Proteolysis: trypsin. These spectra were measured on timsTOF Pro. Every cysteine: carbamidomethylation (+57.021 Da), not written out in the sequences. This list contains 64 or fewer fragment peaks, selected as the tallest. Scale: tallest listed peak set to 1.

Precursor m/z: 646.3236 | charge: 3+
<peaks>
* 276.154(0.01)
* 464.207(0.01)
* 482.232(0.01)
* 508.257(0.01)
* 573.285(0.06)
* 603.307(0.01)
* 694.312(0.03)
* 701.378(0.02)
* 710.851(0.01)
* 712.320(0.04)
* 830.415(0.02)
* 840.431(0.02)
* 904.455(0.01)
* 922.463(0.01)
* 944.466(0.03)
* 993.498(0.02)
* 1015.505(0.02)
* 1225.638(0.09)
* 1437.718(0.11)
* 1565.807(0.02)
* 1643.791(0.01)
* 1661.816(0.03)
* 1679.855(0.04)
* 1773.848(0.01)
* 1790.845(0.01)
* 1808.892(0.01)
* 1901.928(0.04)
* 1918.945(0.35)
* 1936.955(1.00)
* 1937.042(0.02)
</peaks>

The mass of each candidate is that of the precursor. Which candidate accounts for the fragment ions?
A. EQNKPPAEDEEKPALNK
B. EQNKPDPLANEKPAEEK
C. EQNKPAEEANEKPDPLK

Answer: B

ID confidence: 99%
Annotated peaks: 276.154 -> y2, 482.232 -> b4-18, 508.257 -> y9^2, 573.285 -> y5, 603.307 -> y16^3, 694.312 -> b6-18, 701.378 -> y6, 710.851 -> y13-17^2, 712.320 -> b6, 830.415 -> y7, 840.431 -> y15^2, 904.455 -> y16^2, 922.463 -> b8, 944.466 -> y8, 993.498 -> b9, 1015.505 -> y9, 1225.638 -> y11, 1437.718 -> y13, 1565.807 -> y14, 1643.791 -> b15-18, 1661.816 -> b15, 1679.855 -> y15, 1773.848 -> b16-17, 1790.845 -> b16, 1936.955 -> p